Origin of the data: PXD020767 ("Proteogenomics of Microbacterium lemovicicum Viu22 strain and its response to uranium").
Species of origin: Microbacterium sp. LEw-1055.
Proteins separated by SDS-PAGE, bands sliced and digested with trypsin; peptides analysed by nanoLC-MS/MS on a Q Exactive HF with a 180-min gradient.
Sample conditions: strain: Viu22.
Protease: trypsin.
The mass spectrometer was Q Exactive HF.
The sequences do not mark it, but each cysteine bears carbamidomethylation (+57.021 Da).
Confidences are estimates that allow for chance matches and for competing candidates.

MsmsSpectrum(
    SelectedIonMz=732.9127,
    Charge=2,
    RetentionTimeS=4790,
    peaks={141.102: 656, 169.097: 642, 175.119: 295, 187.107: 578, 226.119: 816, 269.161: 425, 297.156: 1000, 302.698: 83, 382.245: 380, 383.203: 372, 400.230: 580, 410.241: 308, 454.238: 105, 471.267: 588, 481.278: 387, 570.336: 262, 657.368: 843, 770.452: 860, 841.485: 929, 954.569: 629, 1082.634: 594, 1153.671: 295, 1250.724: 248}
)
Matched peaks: {"175.119": "y1", "400.230": "y3", "471.267": "y4", "570.336": "y5", "657.368": "y6", "770.452": "y7", "841.485": "y8", "954.569": "y9", "1082.634": "y11", "1153.671": "y12", "1250.724": "y13", "383.203": "y3-NH3", "454.238": "y4-NH3", "187.107": "a2", "141.102": "int PA-CO", "169.097": "int PA", "226.119": "int PQ", "297.156": "int APQ", "410.241": "int PAGAL", "481.278": "int PAGALA"}
Peptide: DVPAGALALSVAPQR
Chance of being right: 0.99
Not ruled out: nothing close
Modifications: none; Chemical formula: C64H109N19O20; Theoretical neutral mass: 1463.8096 Da; Matched intensity: 93%; Bonds covered: 11 of 14; Protein match: Bifunctional protein GlmU (glmU, A0A4Y3QIE7); Protein positions: 436-450; Neutral mass: 1463.811 Da